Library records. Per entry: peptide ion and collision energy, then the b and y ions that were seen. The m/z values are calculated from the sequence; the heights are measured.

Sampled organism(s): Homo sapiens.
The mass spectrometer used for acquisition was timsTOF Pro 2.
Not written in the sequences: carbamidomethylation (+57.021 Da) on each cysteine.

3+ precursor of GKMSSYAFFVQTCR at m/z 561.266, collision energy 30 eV
317.164 186 b3
335.150 82 y2
404.196 261 b4
436.197 552 y3
491.228 75 b5
564.256 999 y4
596.284 157 y9++
654.292 179 b6
663.324 589 y5
725.329 186 b7
810.393 350 y6
872.397 328 b8
957.461 97 y7
1019.466 336 b9
1028.498 82 y8

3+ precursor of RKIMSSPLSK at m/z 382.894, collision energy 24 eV
234.145 602 y2
285.203 666 b2
347.229 423 y3
352.200 794 b6++
398.287 435 b3
400.726 602 b7++
444.282 999 y4
529.328 128 b4
616.360 128 b5
618.346 435 y6
703.392 128 b6
749.386 269 y7

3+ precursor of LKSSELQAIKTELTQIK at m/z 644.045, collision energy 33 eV
260.197 535 y2
480.790 619 y8++
489.303 788 y4
537.332 563 y9++
545.293 746 b5
572.850 577 y10++
600.353 422 b11++
602.387 141 y5
636.880 338 y11++
664.875 169 b12++
693.422 141 y12++
731.430 732 y6
786.436 310 b7
801.459 999 y14++
832.477 141 y7
835.970 352 b15++
844.975 802 y15++
857.473 141 b8
892.512 225 b16++
909.023 689 y16++
960.572 478 y8
970.557 338 b9
1073.656 324 y9
1144.694 141 y10
1272.752 366 y11

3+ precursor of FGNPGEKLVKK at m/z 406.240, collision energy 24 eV
205.097 370 b2
275.208 89 y2
319.140 282 b3
374.276 258 y3
401.263 234 y7++
449.790 991 y8++
473.214 370 b5
487.360 81 y4
506.811 919 y9++
535.322 999 y10++
615.455 250 y5
801.519 822 y7
898.572 427 y8

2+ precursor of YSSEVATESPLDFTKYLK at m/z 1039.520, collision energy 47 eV
260.197 739 y2
423.260 630 y3
467.177 164 b4
551.355 329 y4
566.246 547 b5
637.283 301 b6
652.403 712 y5
738.330 999 b7
799.471 657 y6
914.498 137 y7
954.405 315 b9
1124.635 370 y9
1211.667 698 y10
1340.710 520 y11
1441.757 602 y12
1512.794 547 y13
1611.863 164 y14

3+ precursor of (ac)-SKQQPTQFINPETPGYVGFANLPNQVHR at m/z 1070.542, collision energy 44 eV
312.178 126 y2
489.267 683 y8++
514.262 379 b4
611.315 126 b5
626.831 999 y11++
676.365 139 y12++
750.401 619 y6
834.934 443 y15++
840.421 923 b7
977.528 266 y8
979.486 253 b17++
987.489 557 b8
998.505 506 y18++
1048.565 291 y9
1055.527 253 y19++
1100.573 139 b9
1117.050 253 b20++
1185.603 152 y21++
1214.616 771 b10
1230.613 683 b22++
1252.655 139 y11
1348.683 316 y24++
1351.723 152 y12
1412.712 329 y25++
1440.712 152 b12
1518.254 139 b27++
1541.759 139 b13
1668.860 455 y15

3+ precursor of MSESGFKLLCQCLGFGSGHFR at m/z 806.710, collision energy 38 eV
219.080 484 b2
258.638 226 y4++
322.187 484 y2
330.664 593 y6++
348.122 304 b3
404.198 226 y7++
432.709 531 y8++
435.154 156 b4
459.246 265 y3
489.251 554 y9++
492.176 172 b5
497.257 78 b9++
516.268 180 y4
569.267 390 y10++
577.273 86 b10++
603.300 445 y5
633.296 406 y11++
641.302 429 b11++
660.321 812 y6
713.311 289 y12++
721.317 273 b12++
767.339 406 b7
807.390 999 y7
864.411 890 y8
880.423 312 b8
890.443 406 y15++
963.977 78 y16++
977.495 336 y9
980.442 203 b18++
992.488 297 y17++
993.507 679 b9
1036.004 445 y18++
1100.525 234 y19++
1122.505 211 b20++
1137.526 187 y10
1144.041 78 y20++
1153.538 172 b10
1265.584 109 y11
1281.597 375 b11
1425.615 164 y12
1441.627 86 b12
1538.699 468 y13

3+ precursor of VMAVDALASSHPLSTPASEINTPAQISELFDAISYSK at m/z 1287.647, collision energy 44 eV
234.145 534 y2
401.222 344 b4
484.240 999 y4
668.361 431 y6
700.370 172 b7
771.407 172 b8
783.388 172 y7
834.928 775 y15++
868.438 465 b18++
885.451 379 y16++
930.457 517 y8
932.959 465 b19++
989.501 586 b20++
1043.541 655 y9
1046.523 207 b21++
1063.536 379 y19++
1097.046 379 b22++
1107.052 758 y20++
1179.583 190 b12
1181.091 207 b24++
1191.097 396 y22++
1241.621 827 y23++
1245.121 172 b25++
1259.615 964 y11
1292.667 172 b13
1301.663 603 b26++
1372.699 740 y12
1379.699 603 b14
1466.242 362 b29++
1480.746 190 b15
1500.758 431 y13
1502.251 172 y28++
1581.286 913 y30++
1632.808 190 b32++
1668.848 172 y15
1689.350 396 b33++

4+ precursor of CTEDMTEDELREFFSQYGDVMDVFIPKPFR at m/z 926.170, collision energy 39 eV
262.086 470 b2
322.698 470 y5++
379.240 441 y6++
391.128 323 b3
419.240 808 y3
452.774 397 y7++
506.155 426 b4
547.335 838 y4
559.821 162 y9++
625.342 162 y10++
637.196 147 b5
644.388 838 y5
674.876 147 y11++
755.295 999 b12++
757.472 881 y6
828.829 823 b13++
842.432 147 y14++
902.364 162 b14++
904.540 147 y7
949.977 147 y16++
1023.511 764 y17++
1111.355 573 b9
1249.676 162 y10
1348.745 881 y11
1520.793 367 y13